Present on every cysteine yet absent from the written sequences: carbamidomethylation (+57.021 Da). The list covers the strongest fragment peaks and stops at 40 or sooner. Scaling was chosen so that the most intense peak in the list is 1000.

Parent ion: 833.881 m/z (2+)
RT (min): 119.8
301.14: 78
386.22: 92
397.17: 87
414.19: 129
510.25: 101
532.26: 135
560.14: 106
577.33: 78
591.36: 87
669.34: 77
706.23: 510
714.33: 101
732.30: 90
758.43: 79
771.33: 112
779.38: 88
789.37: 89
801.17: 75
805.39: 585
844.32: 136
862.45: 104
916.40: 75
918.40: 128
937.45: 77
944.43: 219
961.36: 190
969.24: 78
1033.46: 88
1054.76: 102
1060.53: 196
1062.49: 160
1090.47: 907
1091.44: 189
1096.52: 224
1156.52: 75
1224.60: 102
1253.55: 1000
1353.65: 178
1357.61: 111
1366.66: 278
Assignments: b3 301.14, a4 386.22, b4-17 397.17, b4 414.19, b5-17 560.14, b5 577.33, y5 591.36, y6 706.23, b7-17 732.30, y7 805.39, b8-18 844.32, b8 862.45, y8 918.40, b9-17 944.43, b9 961.36, y9 1033.46, y10 1090.47, y10 iso1 1091.44, y11 1253.55, y12 1366.66
Candidate peptides:
1) GNEIYGDLVDEEADK (confidence 99%)
Mods: none
Molecular formula: C70H107N17O30
Theoretical neutral mass: 1665.7370 Da
Precursor neutral mass: 1665.747 Da

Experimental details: The sample under study is from Leishmania donovani. Recorded for this sample: strain: HU3; material: promastigote cells; time: mid-logarithmic growth phase; medium: RPMI with 10% fetal bovine serum and hemin. The proteins underwent trypsin digestion. The instrument in this experiment was LTQ Orbitrap Velos. Fragments were measured at unit resolution, so match them within 0.5 m/z.